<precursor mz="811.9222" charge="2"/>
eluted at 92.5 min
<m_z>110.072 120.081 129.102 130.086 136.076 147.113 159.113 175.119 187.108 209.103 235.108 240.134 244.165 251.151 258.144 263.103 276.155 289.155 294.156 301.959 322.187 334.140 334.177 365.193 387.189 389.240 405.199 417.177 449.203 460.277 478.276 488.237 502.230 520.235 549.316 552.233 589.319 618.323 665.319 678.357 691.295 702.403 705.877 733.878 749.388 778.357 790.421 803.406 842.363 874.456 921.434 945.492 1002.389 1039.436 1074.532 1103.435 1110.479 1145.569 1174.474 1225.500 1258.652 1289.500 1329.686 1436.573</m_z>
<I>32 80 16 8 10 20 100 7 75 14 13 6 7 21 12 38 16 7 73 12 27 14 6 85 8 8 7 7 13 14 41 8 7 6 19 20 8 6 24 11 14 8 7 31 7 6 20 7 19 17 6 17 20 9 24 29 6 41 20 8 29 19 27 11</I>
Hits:
* (+43.01)-IHALAEAGDIEALEK, highly likely
Chemical formula: C70H115N19O25
Calculated monoisotopic mass: 1621.8312 Da
Share of listed intensity explained: 47%
Backbone bonds with an ion: 13 of 14
Measured neutral mass: 1621.830 Da
Residues the ladder does not order: G8-D9
Fragment annotation: 365.193 b3 | 294.156 b2 | 1145.569 y11 | 478.276 b4 | 110.072 imm. H | 733.878 y14 2+ | 1258.652 y12 | 1329.686 y13 | 322.187 internal HAL | 1074.532 y10 | 147.113 y1 | 549.316 b5 | 874.456 y8 | 945.492 y9 | 276.155 y2 | 129.102 a1 | 209.103 internal HA | 460.277 y4 | 258.144 y2-H2O | 678.357 b6 | 702.403 y6 | 389.240 y3 | 130.086 y1-NH3 | 589.319 y5 | 749.388 b7 | 803.406 precursor-NH3 2+ | 921.434 b9

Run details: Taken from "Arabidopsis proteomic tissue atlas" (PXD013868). Species: Arabidopsis thaliana. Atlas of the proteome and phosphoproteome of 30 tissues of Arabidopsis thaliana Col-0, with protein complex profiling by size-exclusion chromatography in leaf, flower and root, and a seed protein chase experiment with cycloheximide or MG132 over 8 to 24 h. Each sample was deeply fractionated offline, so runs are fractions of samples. The sample: strain: Columbia-0; genotype: wild type. Cleaved with trypsin. Tandem mass spectra were obtained on Q Exactive HF by means of HCD fragmentation.